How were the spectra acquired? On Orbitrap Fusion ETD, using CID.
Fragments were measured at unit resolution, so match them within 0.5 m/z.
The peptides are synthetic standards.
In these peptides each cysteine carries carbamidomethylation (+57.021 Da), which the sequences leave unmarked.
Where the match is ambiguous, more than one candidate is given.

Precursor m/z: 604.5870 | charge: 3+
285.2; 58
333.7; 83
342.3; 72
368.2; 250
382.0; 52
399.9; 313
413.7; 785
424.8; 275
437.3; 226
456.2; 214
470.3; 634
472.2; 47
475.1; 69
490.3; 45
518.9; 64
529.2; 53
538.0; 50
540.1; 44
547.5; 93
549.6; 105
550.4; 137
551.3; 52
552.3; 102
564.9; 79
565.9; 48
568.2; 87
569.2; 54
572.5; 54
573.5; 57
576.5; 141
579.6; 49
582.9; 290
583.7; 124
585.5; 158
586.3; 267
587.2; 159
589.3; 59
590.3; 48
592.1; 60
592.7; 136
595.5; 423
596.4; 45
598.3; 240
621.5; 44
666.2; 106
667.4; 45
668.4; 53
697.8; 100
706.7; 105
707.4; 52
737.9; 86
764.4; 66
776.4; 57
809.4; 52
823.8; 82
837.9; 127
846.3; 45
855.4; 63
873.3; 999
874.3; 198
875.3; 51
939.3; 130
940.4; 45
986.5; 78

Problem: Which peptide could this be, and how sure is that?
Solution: HFDEHCLPSTIHGDM(+15.99)
Est. probability: 99%

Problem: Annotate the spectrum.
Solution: 285.2: b2; 333.7: b5^2; 382.0: b3-18; 399.9: b3; 413.7: b6^2; 437.3: y8^2; 470.3: b7^2; 475.1: y4; 518.9: b8^2; 529.2: b4; 666.2: b5; 667.4: b5 13C; 697.8: y12-18^2; 706.7: y12^2; 737.9: b12^2; 764.4: y13^2; 776.4: y7; 823.8: b14^2; 837.9: y14^2; 873.3: y8; 874.3: y8 13C; 939.3: b7; 940.4: b7 13C; 986.5: y9

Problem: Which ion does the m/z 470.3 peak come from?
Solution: The ion observed at m/z 470.3 is b7^2. It represents the first 7 residues (HFDEHCL), charge 2+.

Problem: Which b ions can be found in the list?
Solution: b2, b3, b4, b5, b6, b7, b8, b12 and b14.

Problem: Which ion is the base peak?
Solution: m/z 873.3 is identified as y8, representing the last 8 residues (PSTIHGDM), charge 1+.